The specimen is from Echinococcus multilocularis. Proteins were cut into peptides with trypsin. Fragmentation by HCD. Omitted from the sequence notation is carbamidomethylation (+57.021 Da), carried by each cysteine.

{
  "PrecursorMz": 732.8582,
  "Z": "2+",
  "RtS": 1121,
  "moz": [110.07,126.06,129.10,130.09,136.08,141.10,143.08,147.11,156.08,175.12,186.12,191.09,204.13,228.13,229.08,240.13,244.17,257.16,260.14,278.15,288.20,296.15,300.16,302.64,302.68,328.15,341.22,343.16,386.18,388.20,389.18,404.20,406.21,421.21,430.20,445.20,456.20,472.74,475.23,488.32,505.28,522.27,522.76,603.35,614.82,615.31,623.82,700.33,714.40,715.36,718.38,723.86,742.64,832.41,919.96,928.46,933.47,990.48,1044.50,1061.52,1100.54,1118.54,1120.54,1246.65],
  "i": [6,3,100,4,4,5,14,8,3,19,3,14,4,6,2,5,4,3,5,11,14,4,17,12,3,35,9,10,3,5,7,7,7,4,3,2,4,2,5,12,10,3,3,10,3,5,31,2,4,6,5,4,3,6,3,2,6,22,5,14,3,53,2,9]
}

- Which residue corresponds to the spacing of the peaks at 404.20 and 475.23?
  Spacing 71.03 -> alanine (A), residue mass 71.04.

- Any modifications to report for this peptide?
  No, there is none to report.

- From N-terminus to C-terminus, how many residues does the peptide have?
  Length: 14 residues.

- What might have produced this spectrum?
  SMKGAGTNDDSLIR (99%)

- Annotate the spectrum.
  y1 = 175.12 | internal KG = 186.12 | a2 = 191.09 | internal KGA = 257.16 | internal MK = 260.14 | y2 = 288.20 | b4-H2O = 386.18 | internal MKGA = 388.20 | b4 = 404.20 | b5 = 475.23 | y4 = 488.32 | y5 = 603.35 | y12-H2O++ = 614.82 | y12-NH3++ = 615.31 | y12++ = 623.82 | y6 = 718.38 | precursor-H2O++ = 723.86 | y7 = 832.41 | y8 = 933.47 | y9 = 990.48 | y10-NH3 = 1044.50 | y10 = 1061.52 | y11-H2O = 1100.54 | y11 = 1118.54 | y12 = 1246.65

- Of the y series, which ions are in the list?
  y1, y2, y4, y5, y6, y7, y8, y9, y10, y11 and y12.

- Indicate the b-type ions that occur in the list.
  b4 and b5.